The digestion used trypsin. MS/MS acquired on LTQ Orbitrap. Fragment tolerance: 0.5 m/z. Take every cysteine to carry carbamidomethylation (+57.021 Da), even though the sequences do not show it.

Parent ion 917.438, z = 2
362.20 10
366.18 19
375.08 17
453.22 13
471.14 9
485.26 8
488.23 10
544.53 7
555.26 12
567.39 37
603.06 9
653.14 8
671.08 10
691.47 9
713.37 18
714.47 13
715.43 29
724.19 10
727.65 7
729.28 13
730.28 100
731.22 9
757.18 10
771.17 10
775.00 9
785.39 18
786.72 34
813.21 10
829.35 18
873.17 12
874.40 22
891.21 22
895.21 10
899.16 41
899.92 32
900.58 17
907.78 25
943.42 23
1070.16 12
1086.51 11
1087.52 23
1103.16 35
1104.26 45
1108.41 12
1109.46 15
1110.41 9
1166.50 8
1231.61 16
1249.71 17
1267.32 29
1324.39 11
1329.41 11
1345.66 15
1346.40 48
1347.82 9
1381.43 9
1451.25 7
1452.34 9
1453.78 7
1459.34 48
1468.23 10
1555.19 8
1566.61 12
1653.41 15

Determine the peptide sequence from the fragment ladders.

The neutral mass calculated from the precursor m/z 917.438 and charge 2+ is 1832.861 Da.

Take water plus a proton (19.018) as the start and read the y series from the C-terminus:
y? 366.18: +347.16 = a gap, left open
y? 453.22: +87.04 = S
y? 567.39: +114.17 = N
y? 730.28: +162.89 = Y
y? 829.35: +99.07 = V
y? 943.42: +114.07 = N
y? 1103.16: +159.74 = C(+57.02)
y? 1231.61: +128.45 = K/Q
y? 1346.40: +114.79 = D
y? 1459.34: +112.94 = L/I
Whole peptide (MH+) minus the last y ion: 374.53 = a gap, left open

b ladder, starting at 1.007 for a proton, read from the N-terminus:
b? 375.08: +374.07 = a gap, left open
b? 488.23: +113.15 = L/I
b? 603.06: +114.83 = D
b? 891.21: +288.15 = a gap that could be C(+57.02) + K/Q
b? 1104.26: +213.05 = a gap that could be G + R, or N + V
b? 1267.32: +163.06 = Y
b? 1381.43: +114.11 = N
b? 1653.41: +271.98 = a gap, left open
How far from the last b ion to MH+ minus water? 162.45 = a gap, left open

Between the cleavages of b 1653.41 and y 366.18, by the precursor mass: 184.71 = a gap that could be A + N, or G + K/Q

Combined: <gap 374.07>LD(K/Q)CNVYNS<gap 184.71><gap 162.45>. These steps give only the mass of each gap. I and L are not distinguished.

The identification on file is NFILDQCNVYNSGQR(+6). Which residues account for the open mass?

374.07 = NFI (calculated 374.195)
184.71 = GQ (calculated 185.080)
162.45 = R(+6) (calculated 162.121)
The peptide's calculated mass is 1832.857 Da.

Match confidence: very high
Matched peaks: 366.18 y3 | 453.22 y4 | 567.39 y5 | 730.28 y6 | 829.35 y7 | 943.42 y8 | 1103.16 y9 | 1231.61 y10 | 1346.40 y11 | 1459.34 y12 | 786.72 y13 2+ | 375.08 b3 | 488.23 b4 | 603.06 b5 | 891.21 b7 | 1104.26 b9 | 1267.32 b10 | 1381.43 b11 | 1653.41 b14 | 1329.41 y11-NH3 | 471.14 b4-NH3 | 873.17 b7-H2O | 1451.25 b12-NH3 | 713.37 b6-H2O or y6-NH3